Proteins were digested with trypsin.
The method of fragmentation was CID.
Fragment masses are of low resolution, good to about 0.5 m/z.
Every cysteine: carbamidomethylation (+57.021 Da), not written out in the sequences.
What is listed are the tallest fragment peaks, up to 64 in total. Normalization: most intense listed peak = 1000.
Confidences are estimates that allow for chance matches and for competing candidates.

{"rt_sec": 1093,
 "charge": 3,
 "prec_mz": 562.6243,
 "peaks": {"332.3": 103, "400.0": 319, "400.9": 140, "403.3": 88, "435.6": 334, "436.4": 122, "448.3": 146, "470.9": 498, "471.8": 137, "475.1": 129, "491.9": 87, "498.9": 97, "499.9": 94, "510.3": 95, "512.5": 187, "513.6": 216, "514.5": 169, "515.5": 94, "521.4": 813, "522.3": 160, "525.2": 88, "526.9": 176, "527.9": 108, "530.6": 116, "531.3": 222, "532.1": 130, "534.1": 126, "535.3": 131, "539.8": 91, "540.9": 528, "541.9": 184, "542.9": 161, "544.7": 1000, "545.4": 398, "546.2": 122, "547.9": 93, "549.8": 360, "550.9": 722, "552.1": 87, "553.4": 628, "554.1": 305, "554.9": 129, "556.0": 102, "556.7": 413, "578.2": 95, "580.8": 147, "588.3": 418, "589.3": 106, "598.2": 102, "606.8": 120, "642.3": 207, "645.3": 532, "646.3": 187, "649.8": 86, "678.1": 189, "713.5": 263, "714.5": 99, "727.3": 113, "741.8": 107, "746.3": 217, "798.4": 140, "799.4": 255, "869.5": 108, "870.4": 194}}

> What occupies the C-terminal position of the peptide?
K = lysine.

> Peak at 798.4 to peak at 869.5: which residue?
Difference 71.1, in line with alanine (A) (residue mass 71.0).

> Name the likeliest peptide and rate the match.
ERQEALAAATGGGAAAGGK, probability 0.99

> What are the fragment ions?
332.3  y4
400.0  b7++
403.3  y5
470.9  b9++
521.4  b10++
531.3  y7
549.8  b11++
556.7  precursor-H2O+++
578.2  b12++
588.3  y8
589.3  y8 13C
606.8  b13++
642.3  b14++
645.3  y9
646.3  y9 13C
678.1  b15++
713.5  b16++
727.3  b6
741.8  b17++
746.3  y10
798.4  b7
869.5  b8

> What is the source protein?
Histone deacetylase domain-containing protein (CHLRE_11g477800v5, A0A2K3D8H4), residues 1104 to 1122.

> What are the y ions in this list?
y4, y5, y7, y8, y9 and y10.

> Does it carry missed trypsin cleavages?
Cleavage did not occur after R2; the total is 1.

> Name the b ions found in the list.
b6, b7, b8, b9, b10, b11, b12, b13, b14, b15, b16 and b17.